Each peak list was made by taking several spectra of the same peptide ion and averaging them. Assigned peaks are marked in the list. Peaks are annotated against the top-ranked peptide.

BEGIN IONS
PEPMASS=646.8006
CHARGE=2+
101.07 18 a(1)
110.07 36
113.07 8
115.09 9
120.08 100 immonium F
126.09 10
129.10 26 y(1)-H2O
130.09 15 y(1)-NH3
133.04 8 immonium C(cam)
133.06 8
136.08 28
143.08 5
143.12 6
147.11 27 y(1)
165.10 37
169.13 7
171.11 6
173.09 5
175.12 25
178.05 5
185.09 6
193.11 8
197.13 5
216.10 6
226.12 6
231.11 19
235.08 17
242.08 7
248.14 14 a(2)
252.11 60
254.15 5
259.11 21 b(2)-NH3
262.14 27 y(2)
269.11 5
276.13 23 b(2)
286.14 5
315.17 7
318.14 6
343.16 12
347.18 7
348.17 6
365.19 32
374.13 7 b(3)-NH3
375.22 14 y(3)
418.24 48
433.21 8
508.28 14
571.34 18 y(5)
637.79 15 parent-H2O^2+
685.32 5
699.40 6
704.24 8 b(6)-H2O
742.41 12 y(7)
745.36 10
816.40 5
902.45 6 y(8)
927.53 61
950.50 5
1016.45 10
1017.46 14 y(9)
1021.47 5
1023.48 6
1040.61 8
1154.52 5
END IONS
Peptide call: QFDC(cam)GNPVIDK
Conf.: firm
Alternatives: none close
Elemental formula: C55H85N15O19S | Calculated mass: 1291.5867 Da | Explained intensity: 38%

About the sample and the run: Species sampled: Escherichia coli. Fragmentation type: HCD.